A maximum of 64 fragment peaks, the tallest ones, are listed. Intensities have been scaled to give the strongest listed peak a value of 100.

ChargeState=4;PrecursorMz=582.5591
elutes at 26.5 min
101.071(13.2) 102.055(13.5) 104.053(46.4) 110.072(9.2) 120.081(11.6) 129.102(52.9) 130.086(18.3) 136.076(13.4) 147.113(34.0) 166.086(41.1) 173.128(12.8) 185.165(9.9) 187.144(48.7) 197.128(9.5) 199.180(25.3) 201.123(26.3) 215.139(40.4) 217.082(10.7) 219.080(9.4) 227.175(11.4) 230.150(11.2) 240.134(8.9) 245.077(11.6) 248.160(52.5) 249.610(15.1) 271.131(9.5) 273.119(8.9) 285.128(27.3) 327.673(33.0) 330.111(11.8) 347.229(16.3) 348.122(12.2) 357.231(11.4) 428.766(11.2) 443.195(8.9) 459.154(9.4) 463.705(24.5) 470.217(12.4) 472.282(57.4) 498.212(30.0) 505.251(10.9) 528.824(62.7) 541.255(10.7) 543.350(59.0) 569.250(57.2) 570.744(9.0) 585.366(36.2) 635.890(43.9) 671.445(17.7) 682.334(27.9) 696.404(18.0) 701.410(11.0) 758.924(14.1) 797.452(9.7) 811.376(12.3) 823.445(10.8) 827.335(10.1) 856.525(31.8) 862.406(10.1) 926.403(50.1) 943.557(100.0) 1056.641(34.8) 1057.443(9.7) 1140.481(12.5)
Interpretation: VM(+15.99)NHAIEDMTLISGQKPVVTK
How sure: very strong, 99%
Alternative assignments: none
PTMs: oxidation on M2; Error: +2.1 ppm; Intensity explained: 83%; Cleavages seen: 15 of 20; Organism: Legionella pneumophila; Residues the ladder does not order: V1-H4, G14-Q15, P17-V18
What each peak is: immonium Q 101.071, immonium E 102.055, immonium M 104.053, immonium H 110.072, y1-H2O 129.102, y1-NH3 130.086, y1 147.113, internal IS-CO 173.128, internal PV 197.128, internal LI-CO 199.180, internal IS 201.123, y4-NH3++ 215.139, internal ED-CO 217.082, internal LI 227.175, y2-H2O 230.150, internal ED 245.077, y2 248.160, b4++ 249.610, internal SGQ 273.119, b5++ 285.128, internal DMT-H2O 330.111, y3 347.229, internal DMT 348.122, y8++ 428.766, b8++ 463.705, a4 470.217, y9++ 472.282, b4 498.212, b5-CH4SO 505.251, y10++ 528.824, a5 541.255, y5 543.350, b5 569.250, b10-H2O++ 570.744, y11++ 585.366, y12++ 635.890, y6 671.445, b6 682.334, y13++ 701.410, y14++ 758.924, b7 811.376, y15++ 823.445, y8 856.525, b8-CH4SO 862.406, b8 926.403, y9 943.557, y10 1056.641, b9 1057.443, b10-H2O 1140.481

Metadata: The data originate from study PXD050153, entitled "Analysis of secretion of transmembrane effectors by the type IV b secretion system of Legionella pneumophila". Sample origin: Legionella pneumophila. Protease: trypsin. Mass spectrometer: Q Exactive. Fragmentation method: HCD.